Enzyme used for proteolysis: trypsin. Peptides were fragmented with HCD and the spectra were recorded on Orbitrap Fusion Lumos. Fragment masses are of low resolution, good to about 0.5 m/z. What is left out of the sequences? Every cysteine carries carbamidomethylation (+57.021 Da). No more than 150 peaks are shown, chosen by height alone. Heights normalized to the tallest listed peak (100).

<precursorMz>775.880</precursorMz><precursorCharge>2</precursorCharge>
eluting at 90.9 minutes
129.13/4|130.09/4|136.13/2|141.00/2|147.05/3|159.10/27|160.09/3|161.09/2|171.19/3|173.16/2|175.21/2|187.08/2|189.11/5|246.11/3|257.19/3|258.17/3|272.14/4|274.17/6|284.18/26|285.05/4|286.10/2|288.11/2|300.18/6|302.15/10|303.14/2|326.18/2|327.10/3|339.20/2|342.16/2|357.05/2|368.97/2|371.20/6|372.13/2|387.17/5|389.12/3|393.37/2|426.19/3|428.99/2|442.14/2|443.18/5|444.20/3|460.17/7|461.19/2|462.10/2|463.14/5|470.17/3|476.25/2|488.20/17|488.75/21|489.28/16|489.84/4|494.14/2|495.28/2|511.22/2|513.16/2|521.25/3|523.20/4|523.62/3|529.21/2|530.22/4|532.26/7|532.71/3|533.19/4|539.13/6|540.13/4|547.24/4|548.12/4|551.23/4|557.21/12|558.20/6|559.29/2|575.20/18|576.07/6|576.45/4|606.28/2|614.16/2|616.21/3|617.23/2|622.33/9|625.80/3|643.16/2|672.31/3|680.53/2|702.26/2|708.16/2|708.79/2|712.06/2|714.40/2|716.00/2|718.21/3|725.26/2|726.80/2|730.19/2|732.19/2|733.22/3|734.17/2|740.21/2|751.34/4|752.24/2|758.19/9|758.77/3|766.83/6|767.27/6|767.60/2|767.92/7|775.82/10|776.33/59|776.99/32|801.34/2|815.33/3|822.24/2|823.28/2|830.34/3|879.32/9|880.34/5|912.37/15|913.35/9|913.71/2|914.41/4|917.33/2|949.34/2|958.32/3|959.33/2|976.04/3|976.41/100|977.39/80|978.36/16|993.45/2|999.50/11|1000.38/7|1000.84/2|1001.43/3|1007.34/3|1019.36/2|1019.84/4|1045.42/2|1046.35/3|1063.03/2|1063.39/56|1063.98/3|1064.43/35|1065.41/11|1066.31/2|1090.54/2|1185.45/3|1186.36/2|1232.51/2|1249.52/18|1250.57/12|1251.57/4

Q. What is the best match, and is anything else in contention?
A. TSLWSPGAEAGTM[+15.9949]VK
How sure: 0.99

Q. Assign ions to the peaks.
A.
- y1, 147.05
- immonium W, 159.10
- b2, 189.11
- y2, 246.11
- a3, 274.17
- b3-18, 284.18
- b3, 302.15
- a4, 460.17
- b4-18, 470.17
- b4, 488.20
- y10^2, 488.75
- a5, 547.24
- y5, 551.23
- b5-18, 557.21
- b5, 575.20
- b5+i, 576.07
- y6, 622.33
- b6, 672.31
- y7, 751.34
- y7+i, 752.24
- y9, 879.32
- y9+i, 880.34
- b9-17, 912.37
- b9-17+i, 913.35
- y10, 976.41
- y11, 1063.39
- y12, 1249.52
- y12+i, 1250.57

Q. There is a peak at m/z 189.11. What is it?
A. The signal at m/z 189.11 is annotated b2: the first 2 residues (TS), charge 1+.

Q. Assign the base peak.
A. m/z 976.41 is labelled y10, which refers to the last 10 residues (PGAEAGTMVK), charge 1+.

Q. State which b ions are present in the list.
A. b2, b3, b4, b5 and b6.

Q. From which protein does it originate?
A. Dead end protein homolog 1 (Dnd1, Q6VY05), residues 337 to 351.